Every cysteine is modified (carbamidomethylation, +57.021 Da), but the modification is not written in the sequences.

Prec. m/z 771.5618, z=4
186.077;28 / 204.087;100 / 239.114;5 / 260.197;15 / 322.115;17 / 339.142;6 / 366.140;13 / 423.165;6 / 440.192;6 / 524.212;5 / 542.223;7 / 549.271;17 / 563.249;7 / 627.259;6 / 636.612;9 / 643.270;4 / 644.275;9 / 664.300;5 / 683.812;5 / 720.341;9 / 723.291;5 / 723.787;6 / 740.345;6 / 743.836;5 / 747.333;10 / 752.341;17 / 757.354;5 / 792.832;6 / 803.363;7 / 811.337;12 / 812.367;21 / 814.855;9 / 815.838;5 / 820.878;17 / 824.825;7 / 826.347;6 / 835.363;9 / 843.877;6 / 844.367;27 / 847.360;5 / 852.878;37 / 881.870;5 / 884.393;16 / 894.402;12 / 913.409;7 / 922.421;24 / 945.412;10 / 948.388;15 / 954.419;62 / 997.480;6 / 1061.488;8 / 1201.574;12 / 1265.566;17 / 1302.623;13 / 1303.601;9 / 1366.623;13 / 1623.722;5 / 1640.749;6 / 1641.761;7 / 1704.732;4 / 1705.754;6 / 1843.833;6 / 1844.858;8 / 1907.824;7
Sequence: SN(HexNAc2Hex6)HTGFLHM(ox)DCEIK
Est. probability: 90%
Other contenders: none close
Modified residues: an N-glycan of composition HexNAc2Hex6 on N2 and oxidation on M9; Calculated mass: 3082.2153 Da; Error: +0.9 ppm; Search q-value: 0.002; Order not fixed by the main ion series: S1-N2, G5-F6, C11-E12, I13-K14
Assignments: {"186.077": "HexNAc-H2O oxonium", "204.087": "HexNAc oxonium", "239.114": "int. HT", "260.197": "y_2", "322.115": "b_3-NH3", "339.142": "b_3", "366.140": "HexHexNAc oxonium", "423.165": "b_4-NH3", "440.192": "b_4", "549.271": "y_4", "627.259": "b_6-NH3", "636.612": "Y1 3+", "644.275": "b_6", "664.300": "y_5", "683.812": "y_11 2+", "720.341": "y_12-CH4SO 2+", "723.291": "b_12 2+", "723.787": "b_12 2+ isotope", "740.345": "b_7-NH3", "743.836": "y_12-NH3 2+", "747.333": "y_6-CH4SO", "752.341": "y_12 2+", "757.354": "b_7", "811.337": "y_6", "852.878": "Y0 2+", "884.393": "y_7-CH4SO", "948.388": "y_7", "954.419": "Y1 2+", "997.480": "y_8-CH4SO", "1061.488": "y_8", "1201.574": "y_10-CH4SO", "1265.566": "y_10", "1302.623": "y_11-CH4SO", "1366.623": "y_11", "1704.732": "Y0", "1907.824": "Y1"}

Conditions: Species sampled: Homo sapiens. The sample: material: cells (anti-HA immunoprecipitate); genotype: HA-iRhom2 wild type; treatment: KRAS G12V expression; medium: DMEM high glucose with 10% FBS; extract: anti-HA pull-down, on-bead tryptic digest. Proteins were proteolysed with trypsin. Acquired on Q Exactive with HCD.